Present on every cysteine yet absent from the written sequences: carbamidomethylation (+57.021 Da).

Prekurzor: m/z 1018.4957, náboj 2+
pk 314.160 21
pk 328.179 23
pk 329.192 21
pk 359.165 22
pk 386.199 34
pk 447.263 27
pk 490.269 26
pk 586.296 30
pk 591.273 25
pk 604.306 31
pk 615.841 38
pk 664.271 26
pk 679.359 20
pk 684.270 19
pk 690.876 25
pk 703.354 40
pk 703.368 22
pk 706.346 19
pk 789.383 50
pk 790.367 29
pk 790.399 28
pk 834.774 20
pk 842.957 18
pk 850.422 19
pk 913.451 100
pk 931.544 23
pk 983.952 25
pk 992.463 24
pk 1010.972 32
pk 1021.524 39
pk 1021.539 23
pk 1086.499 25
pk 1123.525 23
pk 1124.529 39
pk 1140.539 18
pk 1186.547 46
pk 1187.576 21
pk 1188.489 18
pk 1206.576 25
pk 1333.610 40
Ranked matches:
1. VFVDIEFTGDPHQFEQK (toss-up)
Neutral mass: 2034.977 Da
Peak assignments:
y7: 913.451
y10: 1186.547
y11: 1333.610
b6: 703.368
b7: 850.422
b10: 1123.525
y3-H2O: 386.199

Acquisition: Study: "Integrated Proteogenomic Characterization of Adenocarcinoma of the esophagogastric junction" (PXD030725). Biological source: Homo sapiens. enzyme=trypsin. Measured on autoflex.